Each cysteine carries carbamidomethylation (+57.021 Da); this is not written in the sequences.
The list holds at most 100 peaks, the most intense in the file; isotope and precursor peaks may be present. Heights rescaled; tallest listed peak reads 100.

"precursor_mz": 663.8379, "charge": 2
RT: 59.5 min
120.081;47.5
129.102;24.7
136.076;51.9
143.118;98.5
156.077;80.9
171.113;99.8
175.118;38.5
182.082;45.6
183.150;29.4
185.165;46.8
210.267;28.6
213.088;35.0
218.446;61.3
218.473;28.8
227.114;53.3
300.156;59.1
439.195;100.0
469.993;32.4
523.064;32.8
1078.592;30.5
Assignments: 156.077 (y1); 227.114 (y2); 439.195 (y4); 171.113 (b2); 300.156 (b3); 143.118 (a2); 213.088 (PD internal); 136.076 (immonium Y)
Putative peptide: AVEYILAQPDAH
Estimated confidence: 0.90
Not ruled out: -
PTMs: none | Explained intensity: 56% | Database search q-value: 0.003 | Measured neutral mass: 1325.661 Da

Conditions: The origin of the sample is Aspergillus fumigatus CEA10. Experimental condition: strain: CEA10; extract: SDS buffer extract. For digestion, trypsin was used. Tandem mass spectra were obtained on Q Exactive HF.